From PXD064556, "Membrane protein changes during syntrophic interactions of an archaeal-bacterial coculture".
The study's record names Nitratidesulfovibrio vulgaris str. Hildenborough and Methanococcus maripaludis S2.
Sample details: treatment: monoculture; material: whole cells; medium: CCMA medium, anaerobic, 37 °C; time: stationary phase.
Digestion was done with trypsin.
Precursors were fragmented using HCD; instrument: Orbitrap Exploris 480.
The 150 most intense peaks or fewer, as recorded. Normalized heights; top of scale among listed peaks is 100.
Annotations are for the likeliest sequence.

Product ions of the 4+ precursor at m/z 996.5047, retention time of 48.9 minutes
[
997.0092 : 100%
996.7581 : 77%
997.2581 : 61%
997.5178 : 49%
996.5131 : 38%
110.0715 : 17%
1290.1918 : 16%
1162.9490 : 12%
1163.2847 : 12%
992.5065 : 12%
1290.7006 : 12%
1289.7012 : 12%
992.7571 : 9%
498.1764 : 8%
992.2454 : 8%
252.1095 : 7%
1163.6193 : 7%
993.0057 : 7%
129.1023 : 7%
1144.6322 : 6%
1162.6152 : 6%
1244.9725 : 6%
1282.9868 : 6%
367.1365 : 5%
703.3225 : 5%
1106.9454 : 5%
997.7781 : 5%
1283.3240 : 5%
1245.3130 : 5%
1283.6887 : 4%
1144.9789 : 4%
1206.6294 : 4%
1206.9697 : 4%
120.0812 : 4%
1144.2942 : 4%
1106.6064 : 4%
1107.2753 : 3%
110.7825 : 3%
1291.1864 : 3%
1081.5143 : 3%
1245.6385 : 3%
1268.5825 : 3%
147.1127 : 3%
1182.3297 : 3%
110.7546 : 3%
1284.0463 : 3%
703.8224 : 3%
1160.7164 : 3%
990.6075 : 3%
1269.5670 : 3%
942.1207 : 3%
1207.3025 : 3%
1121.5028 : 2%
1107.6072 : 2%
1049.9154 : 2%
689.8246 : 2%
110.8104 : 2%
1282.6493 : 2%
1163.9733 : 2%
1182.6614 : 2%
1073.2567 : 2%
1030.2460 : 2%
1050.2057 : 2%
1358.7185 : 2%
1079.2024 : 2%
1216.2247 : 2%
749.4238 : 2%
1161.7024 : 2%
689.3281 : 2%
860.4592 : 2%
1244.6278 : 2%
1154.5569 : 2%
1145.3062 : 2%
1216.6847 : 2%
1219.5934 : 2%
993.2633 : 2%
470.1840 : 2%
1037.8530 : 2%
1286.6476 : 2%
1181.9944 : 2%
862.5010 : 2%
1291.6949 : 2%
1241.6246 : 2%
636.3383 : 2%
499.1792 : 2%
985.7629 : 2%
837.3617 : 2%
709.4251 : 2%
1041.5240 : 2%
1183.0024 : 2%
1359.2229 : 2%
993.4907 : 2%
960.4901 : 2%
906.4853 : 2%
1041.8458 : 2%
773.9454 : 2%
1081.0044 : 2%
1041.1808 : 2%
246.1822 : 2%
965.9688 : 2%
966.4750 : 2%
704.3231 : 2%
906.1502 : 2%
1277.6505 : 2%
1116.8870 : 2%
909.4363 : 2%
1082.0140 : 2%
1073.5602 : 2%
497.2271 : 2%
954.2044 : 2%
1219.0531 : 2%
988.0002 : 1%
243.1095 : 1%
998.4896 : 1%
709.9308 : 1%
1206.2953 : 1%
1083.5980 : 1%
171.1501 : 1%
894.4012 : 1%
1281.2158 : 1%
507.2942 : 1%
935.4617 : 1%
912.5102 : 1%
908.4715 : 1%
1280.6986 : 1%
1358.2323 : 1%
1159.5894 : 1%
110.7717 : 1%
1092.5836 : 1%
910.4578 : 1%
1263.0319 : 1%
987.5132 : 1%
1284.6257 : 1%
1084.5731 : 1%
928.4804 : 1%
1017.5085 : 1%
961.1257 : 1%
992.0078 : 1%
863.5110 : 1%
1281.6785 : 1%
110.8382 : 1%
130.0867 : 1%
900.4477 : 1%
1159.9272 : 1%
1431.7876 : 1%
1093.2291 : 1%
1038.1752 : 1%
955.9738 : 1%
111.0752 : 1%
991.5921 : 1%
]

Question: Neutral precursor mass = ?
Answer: Subtract 1.00728 from the m/z and multiply the result by 4: 3981.990 Da.

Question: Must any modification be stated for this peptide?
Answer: No, none to report.

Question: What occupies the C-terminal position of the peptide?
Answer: Lysine [K].

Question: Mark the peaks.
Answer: 147.1127 (y1); 246.1822 (y2); 507.2942 (y4); 636.3383 (y5); 749.4238 (y6); 862.5010 (y7); 990.6075 (y8); 1160.7164 (y10); 709.4251 (y12^2); 773.9454 (y13^2); 1083.5980 (y18^2); 1289.7012 (y22^2); 1358.2323 (y23^2); 1092.5836 (y28^3); 1162.6152 (y30^3); 1206.2953 (y31^3); 1244.6278 (y32^3); 1282.6493 (y33^3); 252.1095 (b2); 367.1365 (b3); 498.1764 (b4); 837.3617 (b7); 497.2271 (b9^2); 1121.5028 (b10); 1268.5825 (b11); 703.3225 (b12^2); 909.4363 (b16^2); 965.9688 (b17^2); 1081.0044 (b19^2); 1154.5569 (b20^2); 1219.0531 (b21^2); 998.4896 (b26^3); 1041.1808 (b27^3); 1159.5894 (b30^3); 129.1023 (y1-H2O); 130.0867 (y1-NH3); 1280.6986 (y22-H2O^2); 470.1840 (a4); 992.0078 (prec-H2O^4); 992.2454 (prec-NH3^4); 996.5131 (prec^4); 110.0715 (immonium H); 120.0812 (immonium F); 499.1792 (b4+i); 703.8224 (b12^2+i); 704.3231 (b12^2+2i); 709.9308 (y12^2+i); 863.5110 (y7+i); 966.4750 (b17^2+i); 996.7581 (prec^4+i); 997.0092 (prec^4+2i); 997.2581 (prec^4+3i); 1041.5240 (b27^3+i); 1081.5143 (b19^2+i); 1082.0140 (b19^2+2i); 1159.9272 (b30^3+i); 1162.9490 (y30^3+i); 1163.2847 (y30^3+2i); 1163.6193 (y30^3+3i); 1206.6294 (y31^3+i); 1206.9697 (y31^3+2i); 1207.3025 (y31^3+3i); 1244.9725 (y32^3+i); 1245.3130 (y32^3+2i); 1245.6385 (y32^3+3i); 1282.9868 (y33^3+i); 1283.3240 (y33^3+2i); 1290.1918 (y22^2+i); 1290.7006 (y22^2+2i)

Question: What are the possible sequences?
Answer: HNDMPIEGVQFHPESVLTEFEEKEGLKIIENFVK, high

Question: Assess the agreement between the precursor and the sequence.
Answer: m/z (calc) = 996.5028; error = +1.9 ppm.